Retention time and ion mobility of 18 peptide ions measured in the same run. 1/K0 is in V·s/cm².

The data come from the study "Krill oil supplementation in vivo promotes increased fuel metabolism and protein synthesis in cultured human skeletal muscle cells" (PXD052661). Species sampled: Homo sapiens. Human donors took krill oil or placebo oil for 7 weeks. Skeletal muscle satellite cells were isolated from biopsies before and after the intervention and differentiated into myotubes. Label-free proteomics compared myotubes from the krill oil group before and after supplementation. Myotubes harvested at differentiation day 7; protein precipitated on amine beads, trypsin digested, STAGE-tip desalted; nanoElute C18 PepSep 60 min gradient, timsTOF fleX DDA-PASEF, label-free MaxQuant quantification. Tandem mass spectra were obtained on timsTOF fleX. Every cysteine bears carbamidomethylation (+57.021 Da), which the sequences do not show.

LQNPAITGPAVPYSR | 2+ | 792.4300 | 26.1 min | 0.944
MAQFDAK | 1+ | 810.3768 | 10.3 min | 1.195
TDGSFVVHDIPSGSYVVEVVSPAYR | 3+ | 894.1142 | 42.5 min | 0.890
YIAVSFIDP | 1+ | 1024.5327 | 45.8 min | 1.266
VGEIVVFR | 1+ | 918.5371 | 27.1 min | 1.264
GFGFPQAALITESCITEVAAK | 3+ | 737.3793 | 51.4 min | 0.888
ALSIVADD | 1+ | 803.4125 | 25.5 min | 1.178
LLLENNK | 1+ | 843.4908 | 16.3 min | 1.220
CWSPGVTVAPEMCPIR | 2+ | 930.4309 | 35.4 min | 0.988
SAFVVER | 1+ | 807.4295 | 14.1 min | 1.195
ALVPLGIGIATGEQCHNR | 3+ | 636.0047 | 32.4 min | 0.867
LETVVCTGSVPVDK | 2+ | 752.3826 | 23.5 min | 0.921
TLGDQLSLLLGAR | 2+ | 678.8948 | 48.5 min | 0.887
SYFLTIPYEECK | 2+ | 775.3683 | 37.3 min | 0.934
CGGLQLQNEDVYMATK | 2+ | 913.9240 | 27.6 min | 1.002
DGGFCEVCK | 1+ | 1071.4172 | 13.5 min | 1.266
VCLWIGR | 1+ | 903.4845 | 28.1 min | 1.250
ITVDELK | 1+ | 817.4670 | 17.5 min | 1.204